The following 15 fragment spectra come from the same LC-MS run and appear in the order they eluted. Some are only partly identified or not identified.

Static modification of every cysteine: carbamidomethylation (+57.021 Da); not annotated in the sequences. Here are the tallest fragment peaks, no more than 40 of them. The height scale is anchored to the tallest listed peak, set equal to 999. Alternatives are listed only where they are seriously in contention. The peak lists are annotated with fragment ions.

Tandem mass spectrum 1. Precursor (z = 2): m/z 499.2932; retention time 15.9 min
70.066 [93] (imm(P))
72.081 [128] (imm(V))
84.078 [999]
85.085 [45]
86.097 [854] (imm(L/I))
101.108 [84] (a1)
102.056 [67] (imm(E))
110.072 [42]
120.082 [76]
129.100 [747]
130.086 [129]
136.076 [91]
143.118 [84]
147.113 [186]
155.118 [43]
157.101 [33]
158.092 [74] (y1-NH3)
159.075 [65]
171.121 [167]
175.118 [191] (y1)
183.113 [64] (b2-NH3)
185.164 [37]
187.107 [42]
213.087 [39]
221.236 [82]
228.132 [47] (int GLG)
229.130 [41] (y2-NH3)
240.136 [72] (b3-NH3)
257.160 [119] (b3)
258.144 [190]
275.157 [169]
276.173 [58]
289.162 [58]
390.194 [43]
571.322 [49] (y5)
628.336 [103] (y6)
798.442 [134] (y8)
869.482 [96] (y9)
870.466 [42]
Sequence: KAGLGPEVAR (very strong)
Calculated monoisotopic mass: 996.5716 Da
Share of listed intensity explained: 39%
Cleavages seen: 6 of 9
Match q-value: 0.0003
Source protein: Single-stranded-DNA-specific exonuclease RecJ (recJ, A0A0H2ZRL7)
Location: 25-34

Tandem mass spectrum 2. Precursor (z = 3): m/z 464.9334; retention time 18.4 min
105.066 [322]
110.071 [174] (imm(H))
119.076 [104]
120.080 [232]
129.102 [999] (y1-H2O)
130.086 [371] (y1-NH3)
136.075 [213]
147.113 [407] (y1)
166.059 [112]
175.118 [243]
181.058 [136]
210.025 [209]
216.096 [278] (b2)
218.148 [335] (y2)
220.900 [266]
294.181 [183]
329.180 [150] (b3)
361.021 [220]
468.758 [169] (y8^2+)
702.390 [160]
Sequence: SQLKPHEIIEAK (very strong)
Calculated monoisotopic mass: 1391.7773 Da
Share of listed intensity explained: 55%
Cleavages seen: 5 of 11
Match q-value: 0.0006
Source protein: Endonuclease MutS2 (mutS2, Q04M67)
Location: 590-601

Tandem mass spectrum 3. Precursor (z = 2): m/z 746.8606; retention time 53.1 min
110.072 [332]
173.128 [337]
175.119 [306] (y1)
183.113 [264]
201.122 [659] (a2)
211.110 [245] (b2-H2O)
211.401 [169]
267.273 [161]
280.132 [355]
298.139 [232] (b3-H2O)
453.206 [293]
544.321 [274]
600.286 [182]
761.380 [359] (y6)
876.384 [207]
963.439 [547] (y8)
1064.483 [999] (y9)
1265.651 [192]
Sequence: EVSITSDQETLDR (strong)
Calculated monoisotopic mass: 1491.7053 Da
Share of listed intensity explained: 55%
Cleavages seen: 4 of 12
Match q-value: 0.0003
Source protein: YbbR-like lipoprotein, putative (SPD_1391, A0A0H2ZR21)
Location: 166-178

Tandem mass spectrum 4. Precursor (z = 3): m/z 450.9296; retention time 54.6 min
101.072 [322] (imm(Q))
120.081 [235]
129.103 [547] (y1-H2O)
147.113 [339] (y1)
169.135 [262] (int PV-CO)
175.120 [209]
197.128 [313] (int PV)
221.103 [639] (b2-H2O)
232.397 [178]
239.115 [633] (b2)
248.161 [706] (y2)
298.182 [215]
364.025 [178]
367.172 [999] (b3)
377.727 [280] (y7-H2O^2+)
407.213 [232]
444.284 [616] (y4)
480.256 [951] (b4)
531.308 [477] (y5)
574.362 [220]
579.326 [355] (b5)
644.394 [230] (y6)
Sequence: THQLVQLSPVTK (very strong)
Calculated monoisotopic mass: 1349.7667 Da
Share of listed intensity explained: 84%
Cleavages seen: 9 of 11
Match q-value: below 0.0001
Source protein: Exodeoxyribonuclease 7 large subunit (xseA, Q04KB0)
Location: 342-353

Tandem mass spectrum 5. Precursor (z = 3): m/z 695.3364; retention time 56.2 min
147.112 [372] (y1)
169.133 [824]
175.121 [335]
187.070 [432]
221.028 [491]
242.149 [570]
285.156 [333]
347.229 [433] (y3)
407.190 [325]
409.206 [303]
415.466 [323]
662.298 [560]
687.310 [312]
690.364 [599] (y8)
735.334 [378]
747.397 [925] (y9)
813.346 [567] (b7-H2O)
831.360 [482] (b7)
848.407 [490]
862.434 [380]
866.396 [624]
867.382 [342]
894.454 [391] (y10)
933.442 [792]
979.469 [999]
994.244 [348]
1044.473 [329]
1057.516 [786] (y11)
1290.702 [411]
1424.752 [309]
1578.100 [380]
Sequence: ENDETKNPVYFGGGSAASIK (strong)
Calculated monoisotopic mass: 2082.9858 Da
Share of listed intensity explained: 30%
Cleavages seen: 7 of 19
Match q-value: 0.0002
Source protein: Cyclic-di-AMP phosphodiesterase (SPD_2032, A0A0H2ZQZ4)
Location: 298-317

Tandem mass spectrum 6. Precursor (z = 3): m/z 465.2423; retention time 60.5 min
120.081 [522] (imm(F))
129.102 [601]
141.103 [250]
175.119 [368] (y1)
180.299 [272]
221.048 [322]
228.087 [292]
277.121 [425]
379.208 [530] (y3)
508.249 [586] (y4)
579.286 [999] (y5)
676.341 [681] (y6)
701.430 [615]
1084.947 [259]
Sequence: IKFEEAPAEFGR (strong)
Calculated monoisotopic mass: 1392.7038 Da
Share of listed intensity explained: 55%
Cleavages seen: 5 of 11
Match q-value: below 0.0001
Source protein: Transcription termination/antitermination protein NusA (nusA, A0A0H2ZL13)
Location: 93-104

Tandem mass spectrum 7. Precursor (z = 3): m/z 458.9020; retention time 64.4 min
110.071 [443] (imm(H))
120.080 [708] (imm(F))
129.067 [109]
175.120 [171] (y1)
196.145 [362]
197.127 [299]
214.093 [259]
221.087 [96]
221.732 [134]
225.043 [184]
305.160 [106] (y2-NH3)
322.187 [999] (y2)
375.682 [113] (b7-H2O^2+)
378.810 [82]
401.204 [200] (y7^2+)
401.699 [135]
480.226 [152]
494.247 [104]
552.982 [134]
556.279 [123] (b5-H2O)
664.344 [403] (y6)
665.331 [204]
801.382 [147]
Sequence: QIFGQHGLGDFR (strong)
Calculated monoisotopic mass: 1373.6840 Da
Share of listed intensity explained: 58%
Cleavages seen: 4 of 11
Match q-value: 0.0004
Source protein: Alpha-galactosidase (aga, A0A0H2ZLX3)
Location: 71-82

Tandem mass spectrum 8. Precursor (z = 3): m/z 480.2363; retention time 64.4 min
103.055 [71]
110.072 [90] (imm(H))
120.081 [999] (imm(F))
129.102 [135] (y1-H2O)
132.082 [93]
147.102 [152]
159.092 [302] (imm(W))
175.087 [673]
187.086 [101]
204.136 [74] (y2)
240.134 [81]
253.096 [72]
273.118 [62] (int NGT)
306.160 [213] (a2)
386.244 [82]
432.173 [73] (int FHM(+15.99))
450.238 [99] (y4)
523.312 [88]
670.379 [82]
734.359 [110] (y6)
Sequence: FWNGTVFHM(+15.99)VGK (strong)
Calculated monoisotopic mass: 1437.6863 Da
Share of listed intensity explained: 59%
Cleavages seen: 3 of 11
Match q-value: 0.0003
Source protein: Methionine--tRNA ligase (metG, P67580)
Location: 261-272

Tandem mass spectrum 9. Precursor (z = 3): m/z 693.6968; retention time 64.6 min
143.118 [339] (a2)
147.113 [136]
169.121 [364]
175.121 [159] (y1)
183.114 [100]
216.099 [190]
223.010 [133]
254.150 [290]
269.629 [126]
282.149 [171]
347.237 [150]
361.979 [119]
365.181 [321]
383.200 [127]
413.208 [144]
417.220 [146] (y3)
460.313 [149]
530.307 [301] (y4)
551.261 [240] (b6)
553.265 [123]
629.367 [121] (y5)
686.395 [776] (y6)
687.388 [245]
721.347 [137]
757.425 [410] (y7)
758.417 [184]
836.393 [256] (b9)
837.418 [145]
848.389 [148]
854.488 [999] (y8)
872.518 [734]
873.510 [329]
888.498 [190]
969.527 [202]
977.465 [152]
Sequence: GIGGEHGIDKFNPAGVIQNR (strong)
Calculated monoisotopic mass: 2078.0657 Da
Share of listed intensity explained: 42%
Cleavages seen: 9 of 19
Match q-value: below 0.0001
Source protein: Cell wall-associated serine protease PrtA (prtA, A0A0H2ZRA8)
Location: 983-1002

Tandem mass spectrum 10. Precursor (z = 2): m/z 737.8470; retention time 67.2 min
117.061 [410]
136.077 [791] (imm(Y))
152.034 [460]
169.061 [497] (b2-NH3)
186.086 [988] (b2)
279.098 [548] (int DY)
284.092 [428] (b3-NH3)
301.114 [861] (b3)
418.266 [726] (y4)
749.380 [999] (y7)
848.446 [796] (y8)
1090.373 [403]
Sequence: GQDYYVAMEASLK (strong)
Calculated monoisotopic mass: 1473.6810 Da
Share of listed intensity explained: 84%
Cleavages seen: 5 of 12
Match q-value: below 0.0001
Source protein: Glutamine--fructose-6-phosphate aminotransferase [isomerizing] (glmS, Q97SQ9)
Location: 471-483

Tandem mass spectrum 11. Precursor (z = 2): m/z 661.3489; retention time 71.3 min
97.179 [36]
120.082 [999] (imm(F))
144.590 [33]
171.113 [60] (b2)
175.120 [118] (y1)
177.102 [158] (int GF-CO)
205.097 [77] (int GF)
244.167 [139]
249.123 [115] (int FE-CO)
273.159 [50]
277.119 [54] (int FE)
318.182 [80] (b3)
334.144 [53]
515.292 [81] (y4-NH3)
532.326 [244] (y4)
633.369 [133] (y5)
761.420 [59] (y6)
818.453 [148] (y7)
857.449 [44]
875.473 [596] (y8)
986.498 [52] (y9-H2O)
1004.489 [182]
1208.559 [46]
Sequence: LGFEGGQTPLFR (very strong)
Calculated monoisotopic mass: 1320.6826 Da
Share of listed intensity explained: 84%
Cleavages seen: 8 of 11
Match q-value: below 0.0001
Source protein: Large ribosomal subunit protein uL15 (rplO, Q04ML7)
Location: 48-59

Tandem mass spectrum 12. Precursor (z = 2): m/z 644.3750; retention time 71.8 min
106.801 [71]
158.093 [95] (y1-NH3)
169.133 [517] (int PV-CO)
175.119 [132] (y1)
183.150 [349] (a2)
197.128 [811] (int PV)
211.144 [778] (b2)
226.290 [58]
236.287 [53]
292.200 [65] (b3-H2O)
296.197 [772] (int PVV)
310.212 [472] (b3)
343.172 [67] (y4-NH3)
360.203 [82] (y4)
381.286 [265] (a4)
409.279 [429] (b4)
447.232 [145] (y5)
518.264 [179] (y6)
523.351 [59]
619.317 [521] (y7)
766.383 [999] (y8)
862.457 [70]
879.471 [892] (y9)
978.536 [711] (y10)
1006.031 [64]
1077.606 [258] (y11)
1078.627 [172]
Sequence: LPVVLFTASGGAR (very strong)
Calculated monoisotopic mass: 1286.7347 Da
Share of listed intensity explained: 94%
Cleavages seen: 9 of 12
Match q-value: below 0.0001
Source protein: Acetyl-coenzyme A carboxylase carboxyl transferase subunit beta (accD, P0CC08)
Location: 160-172

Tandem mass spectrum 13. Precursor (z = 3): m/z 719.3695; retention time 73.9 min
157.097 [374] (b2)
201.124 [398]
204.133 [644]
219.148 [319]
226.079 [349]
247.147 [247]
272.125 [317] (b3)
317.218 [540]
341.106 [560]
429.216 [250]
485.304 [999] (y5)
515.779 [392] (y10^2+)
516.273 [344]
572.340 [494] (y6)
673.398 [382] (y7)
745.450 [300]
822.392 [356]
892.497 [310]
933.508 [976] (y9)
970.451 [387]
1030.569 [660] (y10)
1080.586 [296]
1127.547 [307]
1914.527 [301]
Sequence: GVDIEAVHFASPPYTSPGALK (strong)
Calculated monoisotopic mass: 2155.0950 Da
Share of listed intensity explained: 44%
Cleavages seen: 7 of 20
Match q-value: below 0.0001
Source protein: Probable tRNA sulfurtransferase (thiI, Q04L36)
Location: 201-221

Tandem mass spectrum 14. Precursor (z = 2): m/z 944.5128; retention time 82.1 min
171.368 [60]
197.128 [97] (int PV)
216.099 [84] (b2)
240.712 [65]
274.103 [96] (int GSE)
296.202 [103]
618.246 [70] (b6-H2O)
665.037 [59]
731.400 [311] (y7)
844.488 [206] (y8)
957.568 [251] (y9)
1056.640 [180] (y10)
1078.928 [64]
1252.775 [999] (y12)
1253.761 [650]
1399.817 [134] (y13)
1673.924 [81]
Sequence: SQGSEFPVVILPITSASR (strong)
Calculated monoisotopic mass: 1887.0102 Da
Share of listed intensity explained: 69%
Cleavages seen: 7 of 17
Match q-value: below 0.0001
Source protein: ATP-dependent RecD2 DNA helicase (recD2, A0A0H2ZMS3)
Location: 670-687

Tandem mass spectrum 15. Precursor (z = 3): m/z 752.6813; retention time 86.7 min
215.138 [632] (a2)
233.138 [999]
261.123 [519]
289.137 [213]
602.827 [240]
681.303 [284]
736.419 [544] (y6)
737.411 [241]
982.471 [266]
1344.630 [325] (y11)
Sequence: ELPYFDM(+15.99)PHEMNPFLGFR (very weak) / ELPYFDMPHEM(+15.99)NPFLGFR (very weak)
The peaks do not settle the modification site.

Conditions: Organisms in this study: Streptococcus pneumoniae TIGR4 and Streptococcus pneumoniae D39. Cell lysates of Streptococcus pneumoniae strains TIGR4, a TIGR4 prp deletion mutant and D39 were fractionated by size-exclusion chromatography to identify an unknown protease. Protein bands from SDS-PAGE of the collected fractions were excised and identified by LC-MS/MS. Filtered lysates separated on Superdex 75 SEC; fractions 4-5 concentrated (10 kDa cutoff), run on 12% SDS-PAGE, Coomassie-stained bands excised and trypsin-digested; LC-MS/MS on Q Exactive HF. Recorded for this sample: strain: TIGR4; genotype: wild type; material: cell lysate; extract: size-exclusion fractions 4-5, >10 kDa, SDS-PAGE band. Digestion protease: trypsin. Spectra from Q Exactive HF.